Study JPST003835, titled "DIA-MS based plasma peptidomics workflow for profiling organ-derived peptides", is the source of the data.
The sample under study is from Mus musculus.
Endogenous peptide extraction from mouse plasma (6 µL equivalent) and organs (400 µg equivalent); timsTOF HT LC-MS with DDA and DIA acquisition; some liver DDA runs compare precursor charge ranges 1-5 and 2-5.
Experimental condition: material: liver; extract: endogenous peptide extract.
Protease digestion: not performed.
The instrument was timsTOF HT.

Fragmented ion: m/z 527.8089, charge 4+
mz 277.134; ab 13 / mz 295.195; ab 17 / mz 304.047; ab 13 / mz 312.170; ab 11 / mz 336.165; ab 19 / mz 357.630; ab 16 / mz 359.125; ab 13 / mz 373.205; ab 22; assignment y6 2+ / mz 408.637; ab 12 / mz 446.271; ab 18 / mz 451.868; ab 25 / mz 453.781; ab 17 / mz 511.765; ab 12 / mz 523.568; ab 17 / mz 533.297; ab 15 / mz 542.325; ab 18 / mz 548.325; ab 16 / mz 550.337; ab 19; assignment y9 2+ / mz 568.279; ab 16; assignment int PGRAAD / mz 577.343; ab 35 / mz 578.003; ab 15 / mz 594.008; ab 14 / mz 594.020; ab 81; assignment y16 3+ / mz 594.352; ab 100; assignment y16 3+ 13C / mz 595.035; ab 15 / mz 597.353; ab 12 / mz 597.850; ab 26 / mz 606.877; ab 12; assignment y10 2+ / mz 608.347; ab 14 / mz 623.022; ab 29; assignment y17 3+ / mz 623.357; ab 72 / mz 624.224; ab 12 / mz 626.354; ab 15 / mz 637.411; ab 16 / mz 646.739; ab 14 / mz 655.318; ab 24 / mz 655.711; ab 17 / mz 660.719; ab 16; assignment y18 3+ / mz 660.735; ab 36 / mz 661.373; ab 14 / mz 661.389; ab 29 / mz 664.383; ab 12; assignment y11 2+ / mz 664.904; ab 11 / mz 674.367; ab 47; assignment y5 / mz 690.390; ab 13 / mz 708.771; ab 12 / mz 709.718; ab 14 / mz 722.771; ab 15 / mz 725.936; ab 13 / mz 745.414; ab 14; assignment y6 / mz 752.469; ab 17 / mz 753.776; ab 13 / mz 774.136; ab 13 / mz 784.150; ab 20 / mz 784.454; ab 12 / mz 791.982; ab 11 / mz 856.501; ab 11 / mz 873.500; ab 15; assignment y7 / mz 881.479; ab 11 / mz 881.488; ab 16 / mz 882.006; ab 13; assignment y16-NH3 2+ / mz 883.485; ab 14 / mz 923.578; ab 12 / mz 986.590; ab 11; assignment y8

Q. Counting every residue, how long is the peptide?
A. It contains 20 residues.

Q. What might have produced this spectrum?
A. GALSPGRAADLLLKAFKSRH [99%]

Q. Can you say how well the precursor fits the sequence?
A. We calculate m/z 527.8076, so the error is +2.4 ppm.